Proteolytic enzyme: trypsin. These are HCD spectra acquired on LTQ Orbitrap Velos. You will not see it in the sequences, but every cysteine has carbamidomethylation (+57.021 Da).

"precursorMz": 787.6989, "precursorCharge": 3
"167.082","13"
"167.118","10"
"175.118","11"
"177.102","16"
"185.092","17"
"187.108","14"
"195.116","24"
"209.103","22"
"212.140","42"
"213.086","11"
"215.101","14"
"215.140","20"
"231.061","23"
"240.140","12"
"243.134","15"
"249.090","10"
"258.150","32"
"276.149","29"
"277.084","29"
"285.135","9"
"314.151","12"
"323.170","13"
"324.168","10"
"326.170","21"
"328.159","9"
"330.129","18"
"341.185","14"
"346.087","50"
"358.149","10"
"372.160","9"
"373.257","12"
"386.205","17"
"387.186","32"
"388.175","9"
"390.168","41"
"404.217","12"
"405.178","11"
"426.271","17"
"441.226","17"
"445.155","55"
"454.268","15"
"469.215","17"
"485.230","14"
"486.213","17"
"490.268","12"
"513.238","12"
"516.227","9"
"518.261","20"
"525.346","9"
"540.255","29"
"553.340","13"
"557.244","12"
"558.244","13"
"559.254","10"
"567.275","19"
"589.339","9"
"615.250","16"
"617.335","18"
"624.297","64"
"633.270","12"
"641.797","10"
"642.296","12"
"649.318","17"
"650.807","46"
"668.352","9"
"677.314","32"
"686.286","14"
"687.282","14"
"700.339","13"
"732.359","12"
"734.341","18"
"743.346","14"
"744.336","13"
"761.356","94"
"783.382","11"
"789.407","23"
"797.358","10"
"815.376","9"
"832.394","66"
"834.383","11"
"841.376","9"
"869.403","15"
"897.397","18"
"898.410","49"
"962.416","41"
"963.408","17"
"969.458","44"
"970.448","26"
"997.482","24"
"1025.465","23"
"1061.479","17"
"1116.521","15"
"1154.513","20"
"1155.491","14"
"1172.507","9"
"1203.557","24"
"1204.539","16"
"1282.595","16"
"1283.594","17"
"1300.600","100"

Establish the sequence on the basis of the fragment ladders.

For precursor m/z 787.6989 and charge 3+: neutral mass 2360.075 Da.

Here is the y series, read from the C-terminus and starting from water plus a proton (19.018):
y? 404.217: +385.199 = a gap (residues unknown)
y? 567.275: +163.058 = Y
y? 624.297: +57.022 = G
y? 761.356: +137.059 = H
y? 832.394: +71.038 = A
y? 969.458: +137.064 = H
y? 1116.521: +147.063 = F
y? 1203.557: +87.036 = S
y? 1300.600: +97.043 = P
The last y ion falls 1060.48 short of MH+, which corresponds to a gap (residues unknown)

Starting from a proton (1.007), the b series reads from the N-terminus:
b? 405.178: +404.171 = a gap (residues unknown)
b? 518.261: +113.083 = L/I
b? 617.335: +99.074 = V
b? 732.359: +115.024 = D
b? 962.416: +230.057 = tentatively D + D
b? 1061.479: +99.063 = V

Together the steps give (404.171 Da)LVD(230.057 Da)VPSFHAHGY(385.199 Da), with each open stretch written as its mass. L is written for L/I.

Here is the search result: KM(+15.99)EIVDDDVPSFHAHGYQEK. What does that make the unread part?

KM(+15.99)E accounts for the 404.171 gap (calc. 404.173).
DD accounts for the 230.057 gap (calc. 230.054).
QEK accounts for the 385.199 gap (calc. 385.196).
Calculated mass 2360.074 Da; observed 2360.075 Da.

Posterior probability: 99%
Annotated peaks:
- 167.08: PS-H2O internal
- 185.09: PS internal
- 187.11: VD-CO internal
- 209.10: HA internal
- 212.14: b2-CH4SO
- 215.10: VD internal
- 215.14: EI-CO internal
- 231.06: DD internal
- 243.13: EI internal
- 249.09: M(+15.99)E-CO internal
- 258.15: y2-H2O
- 277.08: M(+15.99)E internal
- 285.14: FH internal
- 330.13: VDD internal
- 346.09: DDD internal
- 358.15: HGY internal
- 372.16: M(+15.99)EI-H2O internal
- 386.21: y3-H2O
- 387.19: y3-NH3
- 390.17: M(+15.99)EI internal
- 404.22: y3
- 405.18: b3
- 445.16: VDDD internal
- 454.27: b4-CH4SO
- 469.22: PSFH internal
- 485.23: y8++
- 490.27: a4
- 518.26: b4
- 540.26: PSFHA internal
- 567.28: y4
- 589.34: a5
- 617.34: b5
- 624.30: y5
- 641.80: y11-H2O++
- 642.30: y11-NH3++
- 650.81: y11++
- 677.31: PSFHAH internal
- 700.34: y12++
- 732.36: b6
- 743.35: y6-H2O
- 744.34: y6-NH3
- 761.36: y6
- 783.38: b7-CH4SO
- 815.38: y14++
- 832.39: y7
- 869.40: b15++
- 898.41: b8-CH4SO
- 962.42: b8
- 969.46: y8
- 970.45: b17-H2O++
- 997.48: b9-CH4SO
- 1061.48: b9
- 1116.52: y9
- 1203.56: y10
- 1282.60: y11-H2O
- 1283.59: y11-NH3
- 1300.60: y11